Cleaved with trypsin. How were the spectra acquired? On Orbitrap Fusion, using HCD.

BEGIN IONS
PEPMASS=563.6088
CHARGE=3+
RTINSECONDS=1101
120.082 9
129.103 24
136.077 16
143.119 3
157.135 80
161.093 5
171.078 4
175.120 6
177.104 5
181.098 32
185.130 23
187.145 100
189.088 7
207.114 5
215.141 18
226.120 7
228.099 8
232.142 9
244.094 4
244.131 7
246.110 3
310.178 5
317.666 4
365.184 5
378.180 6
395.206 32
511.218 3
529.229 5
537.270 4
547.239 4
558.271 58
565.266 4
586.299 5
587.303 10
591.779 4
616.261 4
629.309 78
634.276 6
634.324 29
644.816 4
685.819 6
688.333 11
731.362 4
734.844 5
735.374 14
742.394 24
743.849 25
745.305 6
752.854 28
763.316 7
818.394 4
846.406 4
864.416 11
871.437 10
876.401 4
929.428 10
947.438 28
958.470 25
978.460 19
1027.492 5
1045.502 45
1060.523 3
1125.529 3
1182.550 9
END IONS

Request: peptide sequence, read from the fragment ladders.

The precursor's neutral mass is 1687.805 Da, given m/z 563.6088 and charge 3+.

y ions in order from the C-terminus, measured from water plus a proton (19.018):
y1 175.120: +156.102 = R
y2 232.142: +57.022 = G
y3 395.206: +163.064 = Y
y4 558.271: +163.065 = Y
y5 629.309: +71.038 = A
y6 742.394: +113.085 = L/I
y7 871.437: +129.043 = E
y8 958.470: +87.033 = S
y9 1045.502: +87.032 = S
Taking the last y ion from MH+ leaves 643.31 = residues not identified by this step

The b-ion series, read from the N-terminus, with a start of 1.007 (one proton):
b2 185.130: +184.123 = maybe A + L/I; order not shown
b? 731.362: +546.232 = residues not identified by this step
b? 818.394: +87.032 = S
b? 947.438: +129.044 = E
b? 1060.523: +113.085 = L/I

Across the two ladders, b 185.130 to the complement of y 1045.502: 459.19 = residues not identified by this step

Sequence with mass gaps: {184.123}{459.19}SSELAYYGR. Mass does not tell L from I, so L stands for either.

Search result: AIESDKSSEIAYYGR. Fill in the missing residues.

184.123: AI, 184.121 by calculation
459.19: ESDK, 459.197 by calculation
Whole peptide: calculated 1687.805 Da, measured 1687.805.

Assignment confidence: 99%
Explained peaks: 175.12 is y1, 232.14 is y2, 395.21 is y3, 558.27 is y4, 629.31 is y5, 742.39 is y6, 871.44 is y7, 958.47 is y8, 1045.50 is y9, 587.30 is y10^2+, 644.82 is y11^2+, 688.33 is y12^2+, 752.85 is y13^2+, 185.13 is b2, 731.36 is b7, 818.39 is b8, 947.44 is b9, 1060.52 is b10, 378.18 is y3-NH3, 1027.49 is y9-H2O, 743.85 is y13-H2O^2+, 929.43 is b9-H2O, 157.14 is a2, 244.13 is int. DK, 136.08 is Y immonium